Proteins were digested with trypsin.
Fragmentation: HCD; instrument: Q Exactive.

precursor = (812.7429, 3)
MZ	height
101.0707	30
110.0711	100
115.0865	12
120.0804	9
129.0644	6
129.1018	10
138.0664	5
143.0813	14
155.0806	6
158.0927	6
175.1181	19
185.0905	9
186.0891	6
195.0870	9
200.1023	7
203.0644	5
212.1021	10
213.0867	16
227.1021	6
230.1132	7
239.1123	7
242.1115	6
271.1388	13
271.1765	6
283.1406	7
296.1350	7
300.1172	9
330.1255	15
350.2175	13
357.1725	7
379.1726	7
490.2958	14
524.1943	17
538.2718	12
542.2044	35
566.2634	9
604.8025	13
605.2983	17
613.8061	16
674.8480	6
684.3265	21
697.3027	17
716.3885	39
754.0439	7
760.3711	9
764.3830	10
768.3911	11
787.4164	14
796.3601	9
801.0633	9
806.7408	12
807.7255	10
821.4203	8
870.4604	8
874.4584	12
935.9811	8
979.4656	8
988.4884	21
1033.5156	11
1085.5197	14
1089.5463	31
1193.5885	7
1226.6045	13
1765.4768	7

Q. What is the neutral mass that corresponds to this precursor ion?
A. The calculation (m/z − 1.00728) × 3 returns 2435.207 Da.

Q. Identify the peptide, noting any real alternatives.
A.
  AAQTGHMVLSTLHTNSAPETLTR [confident, 99%]

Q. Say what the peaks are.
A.
m/z 101.0707: imm(Q)
m/z 110.0711: imm(H)
m/z 115.0865: a(2)
m/z 143.0813: b(2)
m/z 158.0927: y(1)-NH3
m/z 175.1181: y(1)
m/z 195.0870: internal-GH
m/z 200.1023: internal-AQ
m/z 212.1021: internal-QT-H2O
m/z 227.1021: internal-PE
m/z 230.1132: internal-QT
m/z 239.1123: internal-HT
m/z 271.1388: b(3)
m/z 296.1350: internal-TGH
m/z 490.2958: y(4)
m/z 538.2718: a(6)
m/z 566.2634: b(6)
m/z 604.8025: y(11)-H2O++
m/z 605.2983: y(11)-NH3++
m/z 613.8061: y(11)++
m/z 697.3027: b(7)
m/z 716.3885: y(6)
m/z 764.3830: y(14)++
m/z 787.4164: y(7)
m/z 806.7408: prec-H2O+++
m/z 870.4604: y(16)++
m/z 874.4584: y(8)
m/z 935.9811: y(17)++
m/z 979.4656: b(10)-NH3
m/z 988.4884: y(9)
m/z 1089.5463: y(10)
m/z 1193.5885: b(12)-NH3
m/z 1226.6045: y(11)

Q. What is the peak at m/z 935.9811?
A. The annotation at m/z 935.9811 is y(17)++, which stands for the last 17 residues (MVLSTLHTNSAPETLTR), charge 2+.

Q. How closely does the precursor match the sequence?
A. The mass error is -6.5 ppm, as the calculated m/z is 812.7482.